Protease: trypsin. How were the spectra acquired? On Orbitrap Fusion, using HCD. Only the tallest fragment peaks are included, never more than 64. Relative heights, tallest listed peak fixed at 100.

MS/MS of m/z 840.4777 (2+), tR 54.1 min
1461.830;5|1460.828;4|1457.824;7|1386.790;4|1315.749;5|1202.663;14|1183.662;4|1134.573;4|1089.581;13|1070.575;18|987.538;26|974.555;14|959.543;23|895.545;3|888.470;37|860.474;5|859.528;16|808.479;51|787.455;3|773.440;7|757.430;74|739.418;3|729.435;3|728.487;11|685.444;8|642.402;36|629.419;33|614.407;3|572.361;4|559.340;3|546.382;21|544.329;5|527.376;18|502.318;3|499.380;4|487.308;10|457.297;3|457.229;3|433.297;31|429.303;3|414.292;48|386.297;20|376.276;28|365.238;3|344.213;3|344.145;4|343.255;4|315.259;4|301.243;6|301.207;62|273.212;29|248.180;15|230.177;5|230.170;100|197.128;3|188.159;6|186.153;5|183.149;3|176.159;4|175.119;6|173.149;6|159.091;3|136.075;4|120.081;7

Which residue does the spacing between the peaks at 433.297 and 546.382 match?
Gap of 113.085 observed, consistent with residue mass 113.084 for leucine or isoleucine (L/I).

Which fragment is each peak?
376.276 [y1 +K[+229.1629]] | 433.297 [y2 +G] | 546.382 [y3 +L] | 301.207 [b1 +[+229.1629]-A] | 414.292 [b2 +I] | 527.376 [b3 +L] | 642.402 [b4 +D] | 757.430 [b5 +D] | 888.470 [b6 +M] | 987.538 [b7 +V] | 1134.573 [b8 +M[+15.9949]] | 629.419 [y4-CH4SO] | 728.487 [y5-CH4SO] | 859.528 [y6-CH4SO] | 974.555 [y7-CH4SO] | 1089.581 [y8-CH4SO] | 1202.663 [y9-CH4SO] | 1315.749 [y10-CH4SO] | 739.418 [b5-H2O] | 1070.575 [b8-CH4SO] | 1183.662 [b9-CH4SO] | 273.212 [a1] | 386.297 [a2] | 499.380 [a3] | 614.407 [a4] | 729.435 [a5] | 860.474 [a6] | 959.543 [a7] | 808.479 [parent-CH4SO 2+] | 344.145 [internal LDD] | 457.229 [internal ILDD] | 230.170 [whole tag]

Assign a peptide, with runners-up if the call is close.
  [+229.1629]-AILDDMVM[+15.9949]LGK[+229.1629], probability 99%

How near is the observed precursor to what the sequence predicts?
The calculated m/z is 840.4774, so the error is +0.3 ppm.

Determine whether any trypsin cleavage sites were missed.
It has none.

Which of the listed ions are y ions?
y1, y2 and y3.